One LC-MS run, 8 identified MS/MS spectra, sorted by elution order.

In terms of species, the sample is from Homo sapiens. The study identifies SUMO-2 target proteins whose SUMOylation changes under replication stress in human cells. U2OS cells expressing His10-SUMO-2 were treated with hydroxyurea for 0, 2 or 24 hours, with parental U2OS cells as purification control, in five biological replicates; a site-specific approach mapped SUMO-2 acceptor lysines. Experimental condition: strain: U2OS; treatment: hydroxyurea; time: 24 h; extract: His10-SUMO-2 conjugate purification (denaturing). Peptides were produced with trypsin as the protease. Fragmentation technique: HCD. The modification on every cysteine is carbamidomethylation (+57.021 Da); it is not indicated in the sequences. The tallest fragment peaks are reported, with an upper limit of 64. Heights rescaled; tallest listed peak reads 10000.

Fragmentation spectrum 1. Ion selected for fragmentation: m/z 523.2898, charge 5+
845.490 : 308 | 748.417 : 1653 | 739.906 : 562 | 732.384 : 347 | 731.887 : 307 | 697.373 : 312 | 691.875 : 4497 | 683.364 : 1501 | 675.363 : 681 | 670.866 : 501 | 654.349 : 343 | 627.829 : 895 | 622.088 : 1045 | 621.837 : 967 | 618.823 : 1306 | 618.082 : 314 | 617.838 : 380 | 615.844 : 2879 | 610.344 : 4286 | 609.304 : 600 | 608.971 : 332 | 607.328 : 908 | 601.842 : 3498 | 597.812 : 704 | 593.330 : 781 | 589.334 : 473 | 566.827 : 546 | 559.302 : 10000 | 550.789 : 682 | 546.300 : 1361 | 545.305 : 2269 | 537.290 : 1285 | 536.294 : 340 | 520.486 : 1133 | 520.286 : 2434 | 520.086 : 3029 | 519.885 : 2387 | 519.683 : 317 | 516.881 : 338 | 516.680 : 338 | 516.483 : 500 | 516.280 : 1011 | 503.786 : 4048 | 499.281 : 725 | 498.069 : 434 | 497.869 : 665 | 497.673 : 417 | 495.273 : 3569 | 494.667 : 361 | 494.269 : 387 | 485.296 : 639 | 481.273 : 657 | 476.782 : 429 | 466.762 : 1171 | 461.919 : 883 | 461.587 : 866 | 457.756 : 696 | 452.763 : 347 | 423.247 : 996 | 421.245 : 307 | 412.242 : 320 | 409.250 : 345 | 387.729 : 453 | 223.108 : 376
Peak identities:
387.729 → b7++
423.247 → b8++
457.756 → b9-H2O++
461.587 → y10+++
461.919 → y10+++ iso1
466.762 → b9++
476.782 → y7-NH3++
485.296 → y7++
494.269 → b14+++
495.273 → b10++
499.281 → y11+++
519.683 → precursor-H2O^5
519.885 → precursor-NH3^5
520.086 → precursor-NH3^5 iso1
520.286 → precursor-NH3^5 iso2
520.486 → precursor-NH3^5 iso3
550.789 → b11-NH3++
559.302 → b11++
566.827 → y8++
607.328 → b12-NH3++
610.344 → y9++
615.844 → b12++
683.364 → y10-NH3++
691.875 → y10++
697.373 → b13++
731.887 → b14-H2O++
732.384 → b14-NH3++
739.906 → y11-NH3++
748.417 → y11++
845.490 → b8+
Ranked matches: {"RHRGPGLASGQLYSYPARRWRK": "90%"}

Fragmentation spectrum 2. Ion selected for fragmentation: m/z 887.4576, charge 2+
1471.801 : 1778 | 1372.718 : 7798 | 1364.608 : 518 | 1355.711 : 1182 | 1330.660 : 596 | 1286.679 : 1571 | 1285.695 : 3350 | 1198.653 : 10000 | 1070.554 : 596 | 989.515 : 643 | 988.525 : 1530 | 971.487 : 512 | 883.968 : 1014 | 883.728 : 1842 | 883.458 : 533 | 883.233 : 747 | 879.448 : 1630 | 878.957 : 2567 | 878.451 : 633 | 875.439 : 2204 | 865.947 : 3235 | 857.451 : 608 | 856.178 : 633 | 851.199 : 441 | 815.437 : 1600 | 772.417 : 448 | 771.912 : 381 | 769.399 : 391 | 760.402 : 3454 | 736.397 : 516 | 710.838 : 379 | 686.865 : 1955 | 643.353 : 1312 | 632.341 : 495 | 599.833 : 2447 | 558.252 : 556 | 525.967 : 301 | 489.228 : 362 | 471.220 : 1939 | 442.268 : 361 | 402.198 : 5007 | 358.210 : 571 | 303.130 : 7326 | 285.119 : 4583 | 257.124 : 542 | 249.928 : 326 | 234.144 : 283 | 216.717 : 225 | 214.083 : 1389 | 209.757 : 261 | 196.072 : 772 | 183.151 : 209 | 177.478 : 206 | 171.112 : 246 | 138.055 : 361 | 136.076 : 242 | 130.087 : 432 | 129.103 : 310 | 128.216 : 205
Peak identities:
129.103 → y1-H2O+
130.087 → y1-NH3+
171.112 → int(AV)
214.083 → b2-H2O+
234.144 → y2+
257.124 → int(QQ)
285.119 → b3-H2O+
303.130 → b3+
402.198 → b4+
471.220 → b5-H2O+
489.228 → b5+
558.252 → b6-H2O+
599.833 → y10++
632.341 → y5+
643.353 → y11++
686.865 → y12++
736.397 → y13++
760.402 → y6+
771.912 → y14++
772.417 → y14++ iso1
815.437 → y15++
875.439 → y7+
878.451 → precursor-H2O++
878.957 → precursor-NH3++
971.487 → y8-NH3+
988.525 → y8+
1198.653 → y10+
1285.695 → y11+
1355.711 → y12-NH3+
1372.718 → y12+
1471.801 → y13+
Ranked matches: {"[+43.0058]-TSAVSSPLLDQQRNSK": "99%"}

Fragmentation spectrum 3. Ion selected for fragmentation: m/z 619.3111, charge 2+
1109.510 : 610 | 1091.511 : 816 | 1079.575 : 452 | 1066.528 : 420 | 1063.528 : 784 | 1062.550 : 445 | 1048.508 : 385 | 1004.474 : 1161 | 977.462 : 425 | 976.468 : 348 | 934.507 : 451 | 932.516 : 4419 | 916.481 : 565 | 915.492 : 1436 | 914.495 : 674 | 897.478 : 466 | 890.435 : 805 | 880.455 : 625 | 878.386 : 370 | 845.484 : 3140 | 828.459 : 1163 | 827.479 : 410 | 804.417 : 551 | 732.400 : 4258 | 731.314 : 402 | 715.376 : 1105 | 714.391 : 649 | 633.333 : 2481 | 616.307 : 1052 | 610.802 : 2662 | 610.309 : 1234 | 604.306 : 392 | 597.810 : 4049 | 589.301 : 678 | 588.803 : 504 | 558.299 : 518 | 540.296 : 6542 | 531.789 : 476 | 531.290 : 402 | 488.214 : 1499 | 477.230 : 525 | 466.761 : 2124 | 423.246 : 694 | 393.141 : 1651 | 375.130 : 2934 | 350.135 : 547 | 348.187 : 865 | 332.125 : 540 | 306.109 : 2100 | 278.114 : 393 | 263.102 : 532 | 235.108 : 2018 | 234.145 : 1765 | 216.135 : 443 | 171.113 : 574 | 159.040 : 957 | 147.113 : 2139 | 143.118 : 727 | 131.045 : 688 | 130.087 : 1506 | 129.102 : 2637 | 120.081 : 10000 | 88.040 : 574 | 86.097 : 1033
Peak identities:
86.097 → immonium L/I
88.040 → immonium D
120.081 → immonium F
129.102 → y1-H2O+
130.087 → y1-NH3+
131.045 → a1+
147.113 → y1+
159.040 → b1+
216.135 → y2-H2O+
234.145 → y2+
235.108 → int(FS)
278.114 → a2+
306.109 → b2+
348.187 → y3+
375.130 → b3-H2O+
393.141 → b3+
423.246 → y7++
466.761 → y8++
477.230 → y4+
488.214 → b4-H2O+
531.290 → y9-H2O++
531.789 → y9-H2O++ iso1
540.296 → y9++
610.309 → precursor-H2O++
610.802 → precursor-NH3++
616.307 → y5-NH3+
633.333 → y5+
714.391 → y6-H2O+
715.376 → y6-NH3+
732.400 → y6+
827.479 → y7-H2O+
828.459 → y7-NH3+
845.484 → y7+
890.435 → b7+
915.492 → y8-NH3+
932.516 → y8+
1004.474 → b8+
1062.550 → y9-NH3+
1079.575 → y9+
1091.511 → b9+
Ranked matches: {"[+43.0058]-DFSLVRENSK": "99%"}

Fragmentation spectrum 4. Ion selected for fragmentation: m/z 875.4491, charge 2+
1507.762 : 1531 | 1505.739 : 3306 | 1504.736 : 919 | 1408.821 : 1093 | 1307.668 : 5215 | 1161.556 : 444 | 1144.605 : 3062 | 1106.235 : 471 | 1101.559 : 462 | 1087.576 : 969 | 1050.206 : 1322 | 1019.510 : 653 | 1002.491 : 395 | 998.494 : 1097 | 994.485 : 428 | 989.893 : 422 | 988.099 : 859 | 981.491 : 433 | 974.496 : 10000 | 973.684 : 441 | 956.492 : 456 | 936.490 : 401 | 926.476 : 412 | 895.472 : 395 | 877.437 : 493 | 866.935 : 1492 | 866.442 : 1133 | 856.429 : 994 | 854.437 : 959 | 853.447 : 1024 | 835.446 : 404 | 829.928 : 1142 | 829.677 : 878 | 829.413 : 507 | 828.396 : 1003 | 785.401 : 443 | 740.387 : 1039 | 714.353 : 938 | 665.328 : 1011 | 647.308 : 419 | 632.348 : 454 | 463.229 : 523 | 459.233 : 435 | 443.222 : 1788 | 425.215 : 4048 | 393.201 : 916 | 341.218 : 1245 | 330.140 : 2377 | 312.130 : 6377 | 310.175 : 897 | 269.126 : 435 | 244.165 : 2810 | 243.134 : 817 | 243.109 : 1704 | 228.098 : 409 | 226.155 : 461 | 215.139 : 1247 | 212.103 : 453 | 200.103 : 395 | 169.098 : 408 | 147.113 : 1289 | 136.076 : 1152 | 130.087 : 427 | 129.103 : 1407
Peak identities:
129.103 → y1-H2O+
130.087 → y1-NH3+
136.076 → immonium Y
147.113 → y1+
215.139 → int(TL)
243.109 → b2+
243.134 → int(LE)
310.175 → y2+
312.130 → b3-H2O+
330.140 → b3+
425.215 → b4-H2O+
443.222 → b4+
665.328 → int(PHSTLE)
740.387 → y6+
856.429 → b8-NH3+
866.442 → precursor-H2O++
866.935 → precursor-NH3++
877.437 → y7+
956.492 → y8-H2O+
974.496 → y8+
1087.576 → y9+
1144.605 → y10+
1307.668 → y11+
1507.762 → y13+
Ranked matches: {"[+43.0058]-AQSIYGIPHSTLEYK": "99%"}

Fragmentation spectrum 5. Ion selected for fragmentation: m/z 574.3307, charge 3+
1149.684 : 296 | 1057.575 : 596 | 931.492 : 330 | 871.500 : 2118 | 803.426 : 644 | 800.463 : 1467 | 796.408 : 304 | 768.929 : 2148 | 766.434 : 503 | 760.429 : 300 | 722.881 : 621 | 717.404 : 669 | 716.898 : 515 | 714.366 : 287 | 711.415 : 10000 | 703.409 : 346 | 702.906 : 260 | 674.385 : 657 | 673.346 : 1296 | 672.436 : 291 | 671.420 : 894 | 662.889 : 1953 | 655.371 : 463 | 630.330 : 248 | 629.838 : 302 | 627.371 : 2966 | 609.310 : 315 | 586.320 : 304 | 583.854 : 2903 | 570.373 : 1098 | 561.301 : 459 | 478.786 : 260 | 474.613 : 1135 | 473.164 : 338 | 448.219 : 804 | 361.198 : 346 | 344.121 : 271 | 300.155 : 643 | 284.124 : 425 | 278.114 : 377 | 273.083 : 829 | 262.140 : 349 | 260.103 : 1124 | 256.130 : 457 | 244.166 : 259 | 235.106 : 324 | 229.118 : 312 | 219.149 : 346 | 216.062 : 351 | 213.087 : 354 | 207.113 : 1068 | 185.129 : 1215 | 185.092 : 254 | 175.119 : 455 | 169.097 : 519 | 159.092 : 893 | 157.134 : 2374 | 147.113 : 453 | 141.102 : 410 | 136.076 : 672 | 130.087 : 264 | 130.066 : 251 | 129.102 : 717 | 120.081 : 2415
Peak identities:
141.102 → int(PA-CO)
157.134 → a2+
169.097 → int(PA)
175.119 → y1+
185.092 → int(SP)
185.129 → b2+
213.087 → int(DP)
229.118 → int(LD)
256.130 → int(PAS)
284.124 → int(DPA)
300.155 → b3+
474.613 → y14+++
478.786 → y9++
583.854 → y11++
627.371 → y12++
662.889 → y13++
702.906 → y14-NH3++
703.409 → y14-NH3++ iso1
711.415 → y14++
768.929 → y15++
1149.684 → y11-NH3+
Ranked matches: {"ALDPASPLGLALAARER": "90%"}

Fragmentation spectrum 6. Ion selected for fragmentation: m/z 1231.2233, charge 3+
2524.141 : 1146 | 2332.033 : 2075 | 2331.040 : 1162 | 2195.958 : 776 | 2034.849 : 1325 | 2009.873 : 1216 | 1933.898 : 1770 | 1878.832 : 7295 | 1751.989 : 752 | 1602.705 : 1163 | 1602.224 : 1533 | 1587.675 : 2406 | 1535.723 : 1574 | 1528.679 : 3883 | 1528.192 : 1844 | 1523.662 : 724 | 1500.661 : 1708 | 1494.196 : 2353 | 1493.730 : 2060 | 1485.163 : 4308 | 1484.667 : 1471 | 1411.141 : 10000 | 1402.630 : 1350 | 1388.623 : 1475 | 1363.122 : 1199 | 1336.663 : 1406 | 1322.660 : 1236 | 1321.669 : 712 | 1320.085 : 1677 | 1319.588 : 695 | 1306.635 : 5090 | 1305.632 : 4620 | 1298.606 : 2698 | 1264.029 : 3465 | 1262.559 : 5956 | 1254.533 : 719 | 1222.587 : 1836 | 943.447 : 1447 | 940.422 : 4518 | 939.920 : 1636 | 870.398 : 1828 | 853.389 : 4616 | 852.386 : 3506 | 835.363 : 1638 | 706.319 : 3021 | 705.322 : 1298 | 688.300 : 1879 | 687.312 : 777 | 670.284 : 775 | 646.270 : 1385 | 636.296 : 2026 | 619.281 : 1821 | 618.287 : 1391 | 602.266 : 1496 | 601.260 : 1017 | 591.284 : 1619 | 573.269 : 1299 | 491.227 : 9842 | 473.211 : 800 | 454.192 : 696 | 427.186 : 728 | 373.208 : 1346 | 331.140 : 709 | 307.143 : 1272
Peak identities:
307.143 → y2+
473.211 → y4-H2O+
491.227 → y4+
602.266 → y5-NH3+
618.287 → b6-H2O+
619.281 → y5+
636.296 → b6+
646.270 → int(PTMGQM)
688.300 → y6-H2O+
705.322 → b7-H2O+
706.319 → y6+
852.386 → b8-H2O+
853.389 → y7+
870.398 → b8+
939.920 → y18++
940.422 → y8+
1262.559 → y24++
1298.606 → y12+
1319.588 → b26++
1320.085 → b26++ iso1
1402.630 → y27-NH3++
1411.141 → y27++
1484.667 → y28++
1485.163 → y28++ iso1
1500.661 → y14+
1528.192 → y29++
1535.723 → b15-H2O+
1587.675 → y15+
1878.832 → y18+
2009.873 → y19+
Ranked matches: {"SSSLNFSFPSLPTMGQMPGHSSDTSGLSFSQPSCK as its M+1 isotope": "90%"}

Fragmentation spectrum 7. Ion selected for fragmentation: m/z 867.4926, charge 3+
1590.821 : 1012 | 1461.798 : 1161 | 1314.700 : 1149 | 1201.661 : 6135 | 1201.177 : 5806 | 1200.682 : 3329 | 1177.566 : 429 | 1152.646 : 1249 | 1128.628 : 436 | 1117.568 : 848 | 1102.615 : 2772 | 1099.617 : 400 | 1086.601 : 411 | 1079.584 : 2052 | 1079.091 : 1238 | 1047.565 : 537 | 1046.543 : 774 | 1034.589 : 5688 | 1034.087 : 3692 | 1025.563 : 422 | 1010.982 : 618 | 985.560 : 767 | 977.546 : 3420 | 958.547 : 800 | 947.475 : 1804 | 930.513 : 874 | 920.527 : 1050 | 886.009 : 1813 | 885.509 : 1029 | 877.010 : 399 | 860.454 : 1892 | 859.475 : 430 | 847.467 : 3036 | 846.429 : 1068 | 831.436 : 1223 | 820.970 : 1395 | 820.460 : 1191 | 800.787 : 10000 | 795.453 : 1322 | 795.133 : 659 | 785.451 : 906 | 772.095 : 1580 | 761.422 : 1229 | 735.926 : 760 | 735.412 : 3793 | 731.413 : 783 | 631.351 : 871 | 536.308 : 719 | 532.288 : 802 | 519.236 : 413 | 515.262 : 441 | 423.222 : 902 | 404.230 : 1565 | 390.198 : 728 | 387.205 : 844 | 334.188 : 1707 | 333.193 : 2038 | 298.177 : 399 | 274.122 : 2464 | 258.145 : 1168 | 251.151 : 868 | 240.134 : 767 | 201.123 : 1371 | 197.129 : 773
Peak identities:
201.123 → b2+
298.177 → b3+
333.193 → y2+
334.188 → int(PVH)
387.205 → y3-NH3+
404.230 → y3+
515.262 → y4-NH3+
532.288 → y4+
631.351 → y5+
761.422 → b7+
800.787 → y21+++
820.460 → y14++
831.436 → y7+
877.010 → y15++
885.509 → b16++
886.009 → b16++ iso1
920.527 → y16++
930.513 → y8+
977.546 → y17++
985.560 → b18++
1025.563 → y9-H2O+
1034.087 → y18++
1034.589 → y18++ iso1
1102.615 → y19++
1200.682 → y21++
1201.177 → y21++ iso1
Ranked matches: {"SIPVHLNSLPRLETLVAEVQAWK": "99%"}

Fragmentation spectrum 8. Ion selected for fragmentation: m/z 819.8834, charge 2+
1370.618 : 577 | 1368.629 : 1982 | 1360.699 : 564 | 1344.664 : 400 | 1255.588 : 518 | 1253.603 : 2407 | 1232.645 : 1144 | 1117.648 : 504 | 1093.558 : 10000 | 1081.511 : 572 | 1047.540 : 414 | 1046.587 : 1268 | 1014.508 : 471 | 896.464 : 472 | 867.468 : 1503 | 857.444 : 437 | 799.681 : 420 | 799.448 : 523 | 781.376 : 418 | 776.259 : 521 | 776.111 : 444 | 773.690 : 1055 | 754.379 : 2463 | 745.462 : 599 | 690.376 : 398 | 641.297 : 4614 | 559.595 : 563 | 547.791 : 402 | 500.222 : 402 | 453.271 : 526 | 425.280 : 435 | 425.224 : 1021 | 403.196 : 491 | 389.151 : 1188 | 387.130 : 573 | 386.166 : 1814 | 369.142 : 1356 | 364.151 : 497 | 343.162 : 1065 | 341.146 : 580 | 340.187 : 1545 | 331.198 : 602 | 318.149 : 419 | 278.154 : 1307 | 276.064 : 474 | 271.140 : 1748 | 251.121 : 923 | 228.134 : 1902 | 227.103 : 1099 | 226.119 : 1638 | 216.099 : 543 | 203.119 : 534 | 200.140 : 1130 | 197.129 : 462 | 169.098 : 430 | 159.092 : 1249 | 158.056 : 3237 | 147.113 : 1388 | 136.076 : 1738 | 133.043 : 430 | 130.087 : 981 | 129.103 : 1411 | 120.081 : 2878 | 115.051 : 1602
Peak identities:
120.081 → immonium F
129.103 → y1-H2O+
130.087 → y1-NH3+
133.043 → immonium C(cam)
147.113 → y1+
158.056 → b1+
227.103 → int(PE)
271.140 → b2+
276.064 → int(DC)
278.154 → y2+
340.187 → int(PEL)
364.151 → int(SEF)
369.142 → b3-NH3+
386.166 → b3+
389.151 → int(LDC)
425.224 → y3+
453.271 → int(PELI)
500.222 → int(CPEL)
641.297 → y5+
754.379 → y6+
867.468 → y7+
1093.558 → y9+
1253.603 → y10+
1368.629 → y11+
Ranked matches: {"[+43.0058]-NLDCPELISEFMK": "99%"}